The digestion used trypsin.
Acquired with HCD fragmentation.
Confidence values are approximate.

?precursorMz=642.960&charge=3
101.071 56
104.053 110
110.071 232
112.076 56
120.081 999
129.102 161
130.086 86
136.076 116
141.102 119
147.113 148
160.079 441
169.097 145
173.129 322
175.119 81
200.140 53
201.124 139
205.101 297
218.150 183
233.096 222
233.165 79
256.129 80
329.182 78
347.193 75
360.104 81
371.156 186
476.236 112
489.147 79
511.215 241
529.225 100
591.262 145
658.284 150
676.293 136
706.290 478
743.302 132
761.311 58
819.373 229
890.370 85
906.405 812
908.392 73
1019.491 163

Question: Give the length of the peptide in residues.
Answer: The peptide is 18 residues long.

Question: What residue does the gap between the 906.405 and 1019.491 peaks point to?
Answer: That is a gap of 113.086, so it matches leucine or isoleucine (L/I) (residue mass 113.084).

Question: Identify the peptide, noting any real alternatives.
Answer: MTPASDGTFISIDDEEAK
Match confidence: 0.99
Alternatives: n/a

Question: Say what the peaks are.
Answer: {"104.053": "imm(M)", "120.081": "imm(F)", "129.102": "y1-H2O", "130.086": "y1-NH3", "141.102": "internal PA-CO", "147.113": "y1", "169.097": "internal PA", "200.140": "y2-H2O", "201.124": "y2-NH3", "205.101": "a2", "218.150": "y2", "233.096": "b2", "256.129": "internal PAS", "329.182": "y3-H2O", "347.193": "y3", "360.104": "internal DDE", "371.156": "internal PASD", "476.236": "y4", "489.147": "internal DDEE", "529.225": "internal PASDGT", "591.262": "y5", "706.290": "y6", "743.302": "b8-H2O", "761.311": "b8", "819.373": "y7", "890.370": "b9-H2O", "906.405": "y8", "1019.491": "y9"}